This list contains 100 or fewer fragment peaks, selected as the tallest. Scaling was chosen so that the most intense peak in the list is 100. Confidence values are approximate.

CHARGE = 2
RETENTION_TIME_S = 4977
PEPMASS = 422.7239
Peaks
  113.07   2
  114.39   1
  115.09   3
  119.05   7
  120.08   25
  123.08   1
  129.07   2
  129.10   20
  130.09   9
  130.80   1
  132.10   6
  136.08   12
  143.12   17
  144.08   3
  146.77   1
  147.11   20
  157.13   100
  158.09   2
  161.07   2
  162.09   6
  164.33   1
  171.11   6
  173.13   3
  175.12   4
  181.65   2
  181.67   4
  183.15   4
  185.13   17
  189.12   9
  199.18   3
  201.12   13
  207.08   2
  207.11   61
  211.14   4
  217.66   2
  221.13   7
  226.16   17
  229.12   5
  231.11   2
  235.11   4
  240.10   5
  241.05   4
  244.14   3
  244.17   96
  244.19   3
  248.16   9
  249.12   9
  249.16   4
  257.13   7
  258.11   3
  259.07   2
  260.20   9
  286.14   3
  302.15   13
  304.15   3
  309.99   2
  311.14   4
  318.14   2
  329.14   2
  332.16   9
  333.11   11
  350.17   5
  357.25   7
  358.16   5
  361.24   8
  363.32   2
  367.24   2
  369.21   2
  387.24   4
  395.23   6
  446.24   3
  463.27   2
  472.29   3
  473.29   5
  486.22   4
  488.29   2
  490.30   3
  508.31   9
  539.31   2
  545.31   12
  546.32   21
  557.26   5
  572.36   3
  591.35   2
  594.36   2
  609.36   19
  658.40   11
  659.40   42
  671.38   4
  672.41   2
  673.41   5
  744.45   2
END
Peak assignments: {"132.10": "y1", "171.11": "y2-H2O", "189.12": "y2", "201.12": "a2", "229.12": "b2", "358.16": "b3", "486.22": "b4", "557.26": "b5"}
Suggested sequence: DLEQAVGI
Assignment confidence: good
Theoretical neutral mass: 843.4338 Da
Error: -0.7 ppm
Explained intensity: 7%
Source protein: Probable diacyglycerol O-acyltransferase tgs2 (tgs2, P9WKC7)
Protein's organism: Mycobacterium tuberculosis
Measured neutral mass: 843.433 Da

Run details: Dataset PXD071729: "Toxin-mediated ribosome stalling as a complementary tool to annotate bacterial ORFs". organism=Mycobacterium tuberculosis H37Rv. Proteolysis was carried out with trypsin. These spectra were measured on Orbitrap Eclipse.